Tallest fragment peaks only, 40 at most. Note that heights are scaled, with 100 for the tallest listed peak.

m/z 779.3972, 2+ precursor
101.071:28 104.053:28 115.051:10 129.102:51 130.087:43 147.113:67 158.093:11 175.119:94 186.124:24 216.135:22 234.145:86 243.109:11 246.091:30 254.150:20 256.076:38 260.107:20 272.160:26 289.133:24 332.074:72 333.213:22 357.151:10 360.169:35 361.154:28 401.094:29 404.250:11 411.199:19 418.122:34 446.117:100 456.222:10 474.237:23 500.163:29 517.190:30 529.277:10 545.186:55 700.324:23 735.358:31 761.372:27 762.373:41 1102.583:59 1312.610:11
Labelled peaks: Q immonium 101.071 | b2+ 115.051 | y1-H2O+ 129.102 | y1-NH3+ 130.087 | y1+ 147.113 | b3+ 243.109 | b4+ 357.151 | y4+ 404.250 | b5+ 456.222 | y10+ 1102.583 | b13+ 1312.610
Shortlist: {"GGQNVANLRDETGVK": "90%"}
Theoretical neutral mass: 1556.7907 Da
Matched intensity: 23%
Bonds covered: 7 of 14
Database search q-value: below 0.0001
Species: Neurospora crassa
Neutral mass: 1556.780 Da

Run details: The biological material was derived from Neurospora crassa. Sample conditions: strain: FGSC 2489; genotype: wild type; medium: Vogel's salts, pre-grown on 2% sucrose; treatment: D-galacturonic acid + L-rhamnose; dose: 1 mM each; time: 2 minute. Protease used: trypsin. Spectra were acquired on Q Exactive.